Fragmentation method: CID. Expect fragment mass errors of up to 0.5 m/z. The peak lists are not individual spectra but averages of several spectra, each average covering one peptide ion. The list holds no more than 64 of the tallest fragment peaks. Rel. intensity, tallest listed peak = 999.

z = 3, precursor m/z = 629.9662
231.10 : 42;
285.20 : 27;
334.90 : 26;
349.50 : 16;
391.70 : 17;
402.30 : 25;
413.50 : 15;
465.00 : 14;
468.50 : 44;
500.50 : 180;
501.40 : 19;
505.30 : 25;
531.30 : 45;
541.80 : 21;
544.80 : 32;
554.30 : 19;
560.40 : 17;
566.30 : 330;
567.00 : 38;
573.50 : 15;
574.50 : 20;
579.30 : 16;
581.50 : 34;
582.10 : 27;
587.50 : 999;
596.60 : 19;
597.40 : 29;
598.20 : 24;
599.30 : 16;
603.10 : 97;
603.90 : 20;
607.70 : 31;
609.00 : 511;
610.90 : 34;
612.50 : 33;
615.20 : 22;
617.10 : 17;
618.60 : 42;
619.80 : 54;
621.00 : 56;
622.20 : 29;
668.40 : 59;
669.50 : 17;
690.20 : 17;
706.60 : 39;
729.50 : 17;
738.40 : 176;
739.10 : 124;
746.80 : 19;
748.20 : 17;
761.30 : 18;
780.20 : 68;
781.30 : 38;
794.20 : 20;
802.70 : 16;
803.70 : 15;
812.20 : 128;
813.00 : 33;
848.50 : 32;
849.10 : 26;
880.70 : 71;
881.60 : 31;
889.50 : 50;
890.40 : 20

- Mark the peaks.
  y3 +VQR: 402.30
y4 +E: 531.30
y5 +H: 668.40
y8^2+ +AM[Oxidation]I: 500.50
y12^2+: 738.40
y13^2+ +M[Oxidation]: 812.20
y14^3+ +H: 587.50
b7: 889.50
b10^2+ +AM[Oxidation]I: 610.90
y2-18: 285.20
y5 13C: 669.50
b7 13C: 890.40

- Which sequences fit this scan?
  - KHM[Oxidation]PYTDAM[Oxidation]IHEVQR	0.99